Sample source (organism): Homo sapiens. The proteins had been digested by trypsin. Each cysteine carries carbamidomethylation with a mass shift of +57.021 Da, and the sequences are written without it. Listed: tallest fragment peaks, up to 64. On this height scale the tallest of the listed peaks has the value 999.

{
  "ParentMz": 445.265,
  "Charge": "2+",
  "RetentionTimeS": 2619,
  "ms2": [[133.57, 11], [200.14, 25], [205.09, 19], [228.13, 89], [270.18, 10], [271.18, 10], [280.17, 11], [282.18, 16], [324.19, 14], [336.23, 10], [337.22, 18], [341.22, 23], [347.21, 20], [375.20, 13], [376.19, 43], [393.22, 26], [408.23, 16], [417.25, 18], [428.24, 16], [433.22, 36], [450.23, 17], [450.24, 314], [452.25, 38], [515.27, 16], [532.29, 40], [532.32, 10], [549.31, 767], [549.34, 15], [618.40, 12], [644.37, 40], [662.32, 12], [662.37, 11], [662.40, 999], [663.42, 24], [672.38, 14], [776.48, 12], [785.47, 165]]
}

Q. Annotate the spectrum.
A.
| m/z | ion |
|---|---|
| 393.22 | y3 +FAR |
| 450.24 | y4 +G |
| 549.31 | y5 +V |
| 662.40 | y6 +I |
| 341.22 | b3 +NII |
| 644.37 | b6 +VGF |
| 376.19 | y3-NH3 |
| 433.22 | y4-NH3 |
| 324.19 | b3-NH3 |
| 200.14 | a2 |
| 270.18 | internal-IVG |
| 417.25 | internal-IVGF |

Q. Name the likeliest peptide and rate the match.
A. NIIVGFAR
Estimated confidence: 0.99

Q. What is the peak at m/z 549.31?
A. The m/z 549.31 peak is y5, meaning the last 5 residues (VGFAR), charge 1+.

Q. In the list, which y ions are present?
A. y3, y4, y5 and y6.

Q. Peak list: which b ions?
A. b3 and b6.

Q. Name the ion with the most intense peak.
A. The peak at m/z 662.40 belongs to y6, i.e. the last 6 residues (IVGFAR), charge 1+.